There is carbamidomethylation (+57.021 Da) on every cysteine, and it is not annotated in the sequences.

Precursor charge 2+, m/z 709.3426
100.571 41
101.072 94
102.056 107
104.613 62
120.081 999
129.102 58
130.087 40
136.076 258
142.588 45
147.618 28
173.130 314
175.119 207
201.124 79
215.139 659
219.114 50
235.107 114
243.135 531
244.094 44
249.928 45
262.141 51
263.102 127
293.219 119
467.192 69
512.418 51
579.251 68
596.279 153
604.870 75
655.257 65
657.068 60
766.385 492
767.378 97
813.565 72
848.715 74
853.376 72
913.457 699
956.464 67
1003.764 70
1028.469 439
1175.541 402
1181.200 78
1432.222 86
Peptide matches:
* LEFDFGINSGYR - very high
PTMs: none; Calculated monoisotopic mass: 1416.6674 Da; Mass error: +2.3 ppm; Intensity explained: 73%; Backbone bonds with an ion: 6 of 11; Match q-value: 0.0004; Source protein: Outer membrane protein assembly factor BamA (TPE_0344, S5ZS06); Measured neutral mass: 1416.671 Da; Order taken from the database: L1-E2, G6-I7, N8-Y11
Peak identities:
102.06 → imm E
120.08 → imm F
136.08 → imm Y
175.12 → y(1)
215.14 → a(2)
235.11 → int(FD-CO)
243.14 → b(2)
263.10 → int(FD)
467.19 → int(FDFG)
579.25 → y(5)-NH3
596.28 → y(5)
766.39 → y(7)
913.46 → y(8)
1028.47 → y(9)
1175.54 → y(10)

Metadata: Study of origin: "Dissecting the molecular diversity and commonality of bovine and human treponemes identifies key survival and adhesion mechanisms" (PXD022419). Recorded for this sample: organism: Treponema pedis; material: cell pellet. The digestion used trypsin. Tandem mass spectra were obtained on Q Exactive.